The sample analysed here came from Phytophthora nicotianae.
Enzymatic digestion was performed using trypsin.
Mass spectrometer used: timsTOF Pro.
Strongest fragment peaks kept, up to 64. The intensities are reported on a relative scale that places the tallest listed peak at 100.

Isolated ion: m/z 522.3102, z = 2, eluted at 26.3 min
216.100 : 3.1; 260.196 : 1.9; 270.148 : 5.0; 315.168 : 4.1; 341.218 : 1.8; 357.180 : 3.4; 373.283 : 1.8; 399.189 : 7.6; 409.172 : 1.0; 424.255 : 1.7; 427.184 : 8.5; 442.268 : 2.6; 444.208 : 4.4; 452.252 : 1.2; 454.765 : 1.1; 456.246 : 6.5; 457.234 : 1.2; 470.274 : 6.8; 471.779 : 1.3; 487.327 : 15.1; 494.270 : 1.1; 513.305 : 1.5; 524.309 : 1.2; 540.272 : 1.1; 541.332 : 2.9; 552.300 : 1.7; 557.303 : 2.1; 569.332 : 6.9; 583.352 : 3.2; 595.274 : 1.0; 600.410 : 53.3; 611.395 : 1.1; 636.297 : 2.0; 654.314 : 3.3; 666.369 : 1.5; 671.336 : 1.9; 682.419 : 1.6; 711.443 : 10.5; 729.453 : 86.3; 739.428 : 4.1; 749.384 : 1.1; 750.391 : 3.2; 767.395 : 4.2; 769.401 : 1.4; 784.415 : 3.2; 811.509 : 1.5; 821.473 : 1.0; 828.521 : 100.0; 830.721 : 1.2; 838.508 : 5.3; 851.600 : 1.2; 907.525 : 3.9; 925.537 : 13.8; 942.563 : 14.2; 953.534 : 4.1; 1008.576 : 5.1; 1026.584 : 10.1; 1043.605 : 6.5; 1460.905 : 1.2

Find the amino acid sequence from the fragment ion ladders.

Taking the precursor at m/z 522.3102 with its charge of 2+, we get a neutral mass of 1042.606 Da.

y series | from C-terminus | start H2O + H+ (19.018):
y2 260.196: +241.178 = a gap, perhaps K + L/I
y3 373.283: +113.087 = L/I
y4 487.327: +114.044 = N
y5 600.410: +113.083 = L/I
y6 729.453: +129.043 = E
y7 828.521: +99.068 = V
y8 942.563: +114.042 = N
Intact peptide (MH+) less the final y ion: 101.05 = T

In the b series, reading runs from the N-terminus and begins at a proton (1.007):
b2 216.100: +215.093 = a gap, perhaps N + T, or Q + S
b3 315.168: +99.068 = V
b4 444.208: +129.040 = E
b5 557.303: +113.095 = L/I
b6 671.336: +114.033 = N
b7 784.415: +113.079 = L/I
From the final b ion to the whole peptide (MH+ minus water): 241.19 = a gap, perhaps K + L/I

The steps fix TNVELNL[241.178 Da], where a mass stands for residues that they leave open. Any L could be I.

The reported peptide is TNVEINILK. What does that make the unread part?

241.178 = LK (calculated 241.179)
Whole peptide: calculated 1042.602 Da, measured 1042.606.

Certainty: almost certain, 99%
Annotated peaks:
m/z 828.521: y_7
m/z 729.453: y_6
m/z 600.410: y_5
m/z 487.327: y_4
m/z 942.563: y_8
m/z 925.537: y_8-NH3
m/z 711.443: y_6-H2O
m/z 427.184: b_4-NH3
m/z 456.246: internal NVEI
m/z 444.208: b_4
m/z 767.395: b_7-NH3
m/z 315.168: b_3
m/z 357.180: internal EIN
m/z 654.314: b_6-NH3
m/z 784.415: b_7
m/z 216.100: b_2
m/z 557.303: b_5
m/z 260.196: y_2
m/z 671.336: b_6
m/z 341.218: internal INI
m/z 373.283: y_3
m/z 513.305: prec-H2O(2+)
m/z 471.779: y_8(2+)
m/z 540.272: b_5-NH3